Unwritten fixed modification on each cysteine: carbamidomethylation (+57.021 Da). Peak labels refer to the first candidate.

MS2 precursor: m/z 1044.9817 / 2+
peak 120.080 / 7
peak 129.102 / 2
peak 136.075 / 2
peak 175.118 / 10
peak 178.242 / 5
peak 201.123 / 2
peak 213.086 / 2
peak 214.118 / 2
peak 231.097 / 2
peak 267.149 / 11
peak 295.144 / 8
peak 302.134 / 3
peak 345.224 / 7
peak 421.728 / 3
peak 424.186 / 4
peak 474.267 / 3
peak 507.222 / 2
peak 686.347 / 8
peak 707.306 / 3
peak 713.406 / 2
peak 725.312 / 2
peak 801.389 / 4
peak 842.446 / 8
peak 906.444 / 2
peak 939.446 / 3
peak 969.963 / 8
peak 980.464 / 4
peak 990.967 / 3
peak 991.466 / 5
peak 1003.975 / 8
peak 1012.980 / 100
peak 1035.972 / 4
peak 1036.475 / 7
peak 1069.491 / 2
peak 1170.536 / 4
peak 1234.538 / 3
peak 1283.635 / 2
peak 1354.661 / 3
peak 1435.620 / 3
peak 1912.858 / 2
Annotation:
y1 +R: 175.118
y3 +GI: 345.224
y4 +E: 474.267
y7 +EM[+15.9949]R: 906.444
b2 +FF: 295.144
b3 +E: 424.186
b6 +TEA: 725.312
b8 +LT: 939.446
y6-CH4SO: 713.406
y7-CH4SO: 842.446
y10-NH3: 1234.538
b4-H2O: 507.222
b6-H2O: 707.306
a2: 267.149
precursor-CH4SO++: 1012.980
precursor-H2O++: 1035.972
precursor-NH3++: 1036.475
internal-TEA: 302.134
immonium F: 120.080
Peptide candidates: {"FFETEALTEDEM[+15.9949]REGIR": "99%"}
Formula: C89H137N23O33S; Monoisotopic mass: 2087.9470 Da; Explained intensity: 71%; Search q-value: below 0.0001; Neutral mass: 2087.949 Da; Residues whose order the peaks leave open: T4-A6, L7-T8, E9-D10, E11-R13, G15-I16

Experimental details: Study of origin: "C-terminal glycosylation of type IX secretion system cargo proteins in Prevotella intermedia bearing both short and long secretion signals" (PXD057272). The sample material stems from Prevotella intermedia ATCC 25611 = DSM 20706. The sample: strain: ATCC 25611; medium: brain-heart infusion and tryptic soy broth with hemin, vitamin K and cysteine; time: 24 h growth. Protease used: trypsin. The experiment used Orbitrap Fusion Lumos as its mass spectrometer.